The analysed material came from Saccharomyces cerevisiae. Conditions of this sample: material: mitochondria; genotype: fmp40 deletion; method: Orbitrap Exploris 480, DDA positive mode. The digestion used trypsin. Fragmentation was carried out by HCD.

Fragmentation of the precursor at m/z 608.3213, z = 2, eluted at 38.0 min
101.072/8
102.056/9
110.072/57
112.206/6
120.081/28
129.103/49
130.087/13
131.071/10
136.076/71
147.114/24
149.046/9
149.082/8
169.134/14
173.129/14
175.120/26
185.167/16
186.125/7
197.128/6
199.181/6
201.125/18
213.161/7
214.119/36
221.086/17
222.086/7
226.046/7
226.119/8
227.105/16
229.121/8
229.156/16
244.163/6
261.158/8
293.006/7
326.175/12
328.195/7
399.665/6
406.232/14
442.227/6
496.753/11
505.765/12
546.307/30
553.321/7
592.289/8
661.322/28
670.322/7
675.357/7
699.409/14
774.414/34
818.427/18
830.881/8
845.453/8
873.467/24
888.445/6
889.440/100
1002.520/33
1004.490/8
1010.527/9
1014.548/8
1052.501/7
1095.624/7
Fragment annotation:
889.440  y8
214.119  b3
774.414  y7
1002.520  y9
546.307  y5
661.322  y6
175.120  y1
186.125  a3
328.195  y3-NH3
442.227  b5
Assignment: GGVIDLDNSVAR
ID confidence: near certain, 99%
Mods: none; Monoisotopic mass: 1214.6255 Da; Intensity explained: 31%; Bond coverage: 6 of 11; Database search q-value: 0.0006; Protein's organism: Saccharomyces cerevisiae